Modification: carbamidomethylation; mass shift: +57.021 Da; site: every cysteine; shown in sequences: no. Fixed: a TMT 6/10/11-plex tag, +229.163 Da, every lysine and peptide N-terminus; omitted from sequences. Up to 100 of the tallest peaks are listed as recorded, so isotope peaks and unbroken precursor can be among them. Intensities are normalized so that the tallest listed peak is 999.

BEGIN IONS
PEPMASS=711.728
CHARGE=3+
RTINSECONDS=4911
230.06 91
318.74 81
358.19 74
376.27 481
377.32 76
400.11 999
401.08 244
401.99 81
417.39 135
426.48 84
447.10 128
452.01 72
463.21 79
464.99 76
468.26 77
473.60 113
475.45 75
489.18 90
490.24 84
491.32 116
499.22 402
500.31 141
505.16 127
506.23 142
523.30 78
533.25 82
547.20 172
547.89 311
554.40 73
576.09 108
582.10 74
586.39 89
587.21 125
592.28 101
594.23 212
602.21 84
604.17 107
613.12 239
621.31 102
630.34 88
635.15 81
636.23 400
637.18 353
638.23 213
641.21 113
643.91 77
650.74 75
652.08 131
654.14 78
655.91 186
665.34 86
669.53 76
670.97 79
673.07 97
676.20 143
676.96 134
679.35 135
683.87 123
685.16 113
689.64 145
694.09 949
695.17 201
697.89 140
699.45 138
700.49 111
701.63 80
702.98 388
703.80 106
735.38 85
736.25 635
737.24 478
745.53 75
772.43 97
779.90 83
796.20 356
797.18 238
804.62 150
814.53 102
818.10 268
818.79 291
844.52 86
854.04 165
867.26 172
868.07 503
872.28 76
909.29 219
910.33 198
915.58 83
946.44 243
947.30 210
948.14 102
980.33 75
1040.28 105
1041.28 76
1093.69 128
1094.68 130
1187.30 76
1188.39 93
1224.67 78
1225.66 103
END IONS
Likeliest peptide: FLFVPLFMLCHVPQR [confident]
Theoretical neutral mass: 2132.1630 Da
Explained intensity: 30%
Cleavages seen: 10 of 14
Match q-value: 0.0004
Source protein: Equilibrative nucleoside transporter 2 (SLC29A2, Q14542)
Residues whose order the peaks leave open: F1-V4, P13-Q14
Fragment assignments: 400.11 is y3, 401.08 is y3 M+1, 499.22 is y4, 500.31 is y4 M+1, 547.20 is b7²⁺, 594.23 is y9²⁺, 636.23 is y5, 650.74 is y10²⁺, 669.53 is b9²⁺, 699.45 is y11²⁺, 736.25 is b4, 796.20 is y6, 797.18 is y6 M+1, 867.26 is b12²⁺, 909.29 is y7, 946.44 is b6, 980.33 is b14²⁺, 1040.28 is y8, 1041.28 is y8 M+1, 1187.30 is y9, 1224.67 is b8

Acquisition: The sample analysed here came from Homo sapiens. Recorded for this sample: material: cells (streptavidin-enriched proximity-labeled proteins); genotype: doxycycline-inducible AT1R-APEX overexpression; extract: biotin-streptavidin enrichment; method: TMT multiplexed labeling, Orbitrap. Protein cleavage by trypsin. The spectra were recorded with CID fragmentation. The fragment scans are low resolution (about ±0.5 m/z).